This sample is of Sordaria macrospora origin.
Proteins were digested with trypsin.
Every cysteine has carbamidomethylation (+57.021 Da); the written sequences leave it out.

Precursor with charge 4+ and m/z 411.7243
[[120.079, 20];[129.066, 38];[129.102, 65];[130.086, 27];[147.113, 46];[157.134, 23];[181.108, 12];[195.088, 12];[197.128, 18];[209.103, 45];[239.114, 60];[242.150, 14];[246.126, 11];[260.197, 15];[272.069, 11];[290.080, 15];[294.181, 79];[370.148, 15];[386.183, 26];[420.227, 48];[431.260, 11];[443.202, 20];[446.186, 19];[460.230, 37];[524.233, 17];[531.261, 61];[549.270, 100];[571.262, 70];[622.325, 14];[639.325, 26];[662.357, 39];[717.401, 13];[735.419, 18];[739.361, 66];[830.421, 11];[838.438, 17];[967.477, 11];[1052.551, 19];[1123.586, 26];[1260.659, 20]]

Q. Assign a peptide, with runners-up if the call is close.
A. AGAIAHATLVSKDDFK
ID confidence: 98%

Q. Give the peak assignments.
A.
| m/z | ion |
|---|---|
| 120.079 | imm(F) |
| 129.066 | b2 |
| 129.102 | y1-H2O |
| 130.086 | y1-NH3 |
| 147.113 | y1 |
| 242.150 | int(GAI) |
| 294.181 | y2 |
| 446.186 | int(SKDD) |
| 524.233 | y4 |
| 622.325 | y11-NH3(2+) |
| 739.361 | y6 |
| 838.438 | y7 |
| 1052.551 | y9 |
| 1123.586 | y10 |
| 1260.659 | y11 |

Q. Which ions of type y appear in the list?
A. y1, y2, y4, y6, y7, y9, y10 and y11.